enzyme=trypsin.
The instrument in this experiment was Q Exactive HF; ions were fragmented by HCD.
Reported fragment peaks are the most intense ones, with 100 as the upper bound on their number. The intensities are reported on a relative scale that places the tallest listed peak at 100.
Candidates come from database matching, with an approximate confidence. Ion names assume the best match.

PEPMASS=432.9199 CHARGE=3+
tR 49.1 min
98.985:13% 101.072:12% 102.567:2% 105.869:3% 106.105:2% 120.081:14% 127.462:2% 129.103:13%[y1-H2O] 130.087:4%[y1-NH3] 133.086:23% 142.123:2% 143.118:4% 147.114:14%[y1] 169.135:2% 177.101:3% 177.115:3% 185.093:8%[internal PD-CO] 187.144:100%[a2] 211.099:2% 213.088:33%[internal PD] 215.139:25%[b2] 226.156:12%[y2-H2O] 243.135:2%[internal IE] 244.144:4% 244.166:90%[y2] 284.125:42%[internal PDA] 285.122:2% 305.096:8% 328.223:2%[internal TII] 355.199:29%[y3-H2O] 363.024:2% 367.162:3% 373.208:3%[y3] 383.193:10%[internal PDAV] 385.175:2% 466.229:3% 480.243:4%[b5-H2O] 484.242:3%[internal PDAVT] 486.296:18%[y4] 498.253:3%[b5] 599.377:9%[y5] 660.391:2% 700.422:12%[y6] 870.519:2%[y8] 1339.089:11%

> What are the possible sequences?
TLPDAVTIIEPK (99%)

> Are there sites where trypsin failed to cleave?
Count: 0.

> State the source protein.
40S ribosomal protein S3 (SMACR_01921, A0A8S8ZF38), residues 206 to 217.